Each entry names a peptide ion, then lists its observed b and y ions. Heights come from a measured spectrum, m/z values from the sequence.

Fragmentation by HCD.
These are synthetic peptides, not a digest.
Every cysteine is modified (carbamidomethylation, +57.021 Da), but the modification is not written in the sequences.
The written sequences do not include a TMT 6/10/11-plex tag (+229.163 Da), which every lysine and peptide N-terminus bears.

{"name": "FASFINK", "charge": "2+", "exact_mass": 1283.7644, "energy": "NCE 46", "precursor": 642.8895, "msms": [[376.276, 37, "y1+"], [377.239, 93, "b1+"], [448.276, 65, "b2+"], [490.319, 48, "y2+"], [535.308, 100, "b3+"], [603.403, 21, "y3+"], [682.376, 40, "b4+"], [750.471, 8, "y4+"], [795.460, 12, "b5+"], [837.503, 8, "y5+"], [908.540, 6, "y6+"], [909.503, 6, "b6+"]]}

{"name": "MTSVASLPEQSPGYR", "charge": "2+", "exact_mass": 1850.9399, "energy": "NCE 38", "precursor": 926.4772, "msms": [[175.119, 60, "y1+"], [338.182, 6, "y2+"], [361.211, 100, "b1+"], [395.204, 5, "y3+"], [462.258, 51, "b2+"], [492.257, 72, "y4+"], [549.290, 89, "b3+"], [579.289, 22, "y5+"], [648.359, 67, "b4+"], [707.347, 51, "y6+"], [719.396, 70, "b5+"], [806.428, 97, "b6+"], [836.390, 5, "y7+"], [919.512, 43, "b7+"], [933.442, 81, "y8+"], [1046.526, 15, "y9+"], [1133.559, 25, "y10+"], [1145.607, 7, "b9+"], [1204.596, 40, "y11+"], [1273.666, 3, "b10+"], [1303.664, 12, "y12+"], [1360.698, 5, "b11+"], [1390.696, 17, "y13+"], [1491.744, 24, "y14+"]]}

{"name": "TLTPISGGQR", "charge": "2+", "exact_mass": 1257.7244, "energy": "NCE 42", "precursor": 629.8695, "msms": [[175.119, 72, "y1+"], [303.178, 4, "y2+"], [331.218, 77, "b1+"], [360.199, 3, "y3+"], [417.220, 12, "y4+"], [444.302, 54, "b2+"], [504.252, 15, "y5+"], [545.350, 100, "b3+"], [617.337, 7, "y6+"], [642.402, 2, "b4+"], [714.389, 65, "y7+"], [755.486, 18, "b5+"], [815.437, 22, "y8+"], [842.518, 7, "b6+"], [899.540, 4, "b7+"], [928.521, 31, "y9+"], [956.561, 7, "b8+"]]}

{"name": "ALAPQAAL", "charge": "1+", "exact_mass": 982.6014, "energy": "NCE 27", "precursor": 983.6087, "msms": [[301.207, 8, "b1+"], [414.291, 26, "b2+"], [485.328, 100, "b3+"], [499.287, 23, "y5+"], [570.325, 5, "y6+"], [582.381, 2, "b4+"], [683.409, 1, "y7+"], [710.440, 13, "b5+"], [781.477, 20, "b6+"], [852.514, 21, "b7+"]]}

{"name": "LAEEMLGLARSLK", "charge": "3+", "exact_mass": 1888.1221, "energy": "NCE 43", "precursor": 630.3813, "msms": [[343.254, 61, "b1+"], [366.750, 5, "y4++"], [376.276, 75, "y1+"], [402.269, 7, "y5++"], [414.291, 31, "b2+"], [458.811, 4, "y6++"], [489.360, 31, "y2+"], [543.334, 45, "b3+"], [543.863, 5, "y8++"], [576.392, 79, "y3+"], [609.384, 36, "y9++"], [657.376, 20, "b10++"], [672.377, 100, "b4+"], [673.905, 26, "y10++"], [700.892, 9, "b11++"], [732.493, 4, "y4+"], [738.426, 19, "y11++"], [757.434, 6, "b12++"], [773.945, 58, "y12++"], [803.417, 73, "b5+"], [916.501, 17, "b6+"], [973.523, 47, "b7+"], [1157.644, 5, "b9+"], [1217.760, 6, "y9+"], [1546.882, 3, "y12+"]]}

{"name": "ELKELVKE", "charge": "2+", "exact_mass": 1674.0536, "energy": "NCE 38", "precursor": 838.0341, "msms": [[359.213, 76, "b1+"], [472.297, 36, "b2+"], [479.802, 14, "b4++"], [505.318, 100, "y2+"], [536.344, 23, "b5++"], [585.879, 21, "b6++"], [602.389, 23, "y6++"], [604.387, 39, "y3+"], [658.931, 61, "y7++"], [717.471, 46, "y4+"], [764.508, 100, "b7++"], [829.555, 79, "b3+"], [846.513, 33, "y5+"], [958.597, 66, "b4+"], [1071.681, 42, "b5+"], [1170.750, 52, "b6+"], [1316.855, 20, "y7+"]]}

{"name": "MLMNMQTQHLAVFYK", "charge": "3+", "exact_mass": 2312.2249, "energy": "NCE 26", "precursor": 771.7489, "msms": [[376.276, 13, "y1+"], [539.339, 20, "y2+"], [553.832, 16, "y7++"], [668.385, 8, "y9++"], [672.825, 81, "b9++"], [686.407, 51, "y3+"], [719.378, 9, "b4+"], [729.367, 80, "b10++"], [764.885, 100, "b11++"], [785.476, 46, "y4+"], [814.420, 62, "b12++"], [850.419, 6, "b5+"], [856.513, 75, "y5+"], [887.954, 23, "b13++"], [978.477, 7, "b6+"], [1079.525, 16, "b7+"], [1106.656, 9, "y7+"], [1207.583, 25, "b8+"]]}

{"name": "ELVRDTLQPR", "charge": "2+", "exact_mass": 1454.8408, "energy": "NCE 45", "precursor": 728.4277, "msms": [[175.119, 63, "y1+"], [272.172, 55, "y2+"], [359.213, 100, "b1+"], [365.198, 13, "y6++"], [400.230, 8, "y3+"], [421.750, 24, "b5++"], [443.249, 3, "y7++"], [472.297, 83, "b2+"], [513.314, 12, "y4+"], [528.816, 6, "b7++"], [549.325, 13, "y9++"], [571.365, 54, "b3+"], [592.845, 15, "b8++"], [614.362, 82, "y5+"], [641.372, 4, "b9++"], [727.466, 8, "b4+"], [729.389, 22, "y6+"], [842.493, 14, "b5+"], [885.490, 3, "y7+"], [943.541, 7, "b6+"], [1056.625, 9, "b7+"], [1184.684, 10, "b8+"]]}

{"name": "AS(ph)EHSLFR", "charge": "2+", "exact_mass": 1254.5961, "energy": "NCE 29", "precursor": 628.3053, "msms": [[175.119, 100, "y1+"], [301.207, 35, "b1+"], [322.187, 28, "y2+"], [411.173, 10, "b5++"], [435.271, 21, "y3+"], [467.715, 13, "b6++"], [468.206, 16, "b2+"], [522.303, 28, "y4+"], [597.248, 14, "b3+"], [659.362, 59, "y5+"], [734.307, 15, "b4+"], [788.405, 63, "y6+"]]}

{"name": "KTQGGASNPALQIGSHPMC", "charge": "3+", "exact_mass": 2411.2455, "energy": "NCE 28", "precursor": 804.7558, "msms": [[179.048, 27, "y1+"], [310.089, 8, "y2+"], [407.142, 98, "y3+"], [465.792, 8, "b5++"], [501.311, 14, "b6++"], [544.201, 14, "y4+"], [544.827, 13, "b7++"], [587.428, 5, "b1+"], [601.848, 100, "b8++"], [605.789, 14, "y11++"], [650.375, 12, "b9++"], [685.893, 75, "b10++"], [688.254, 27, "y6+"], [742.435, 66, "b11++"], [801.338, 20, "y7+"], [806.465, 93, "b12++"], [863.007, 31, "b13++"], [891.517, 28, "b14++"], [929.397, 9, "y8+"], [935.033, 44, "b15++"], [1003.563, 41, "b16++"], [1042.481, 12, "y9+"], [1202.689, 21, "b8+"], [1210.571, 18, "y11+"]]}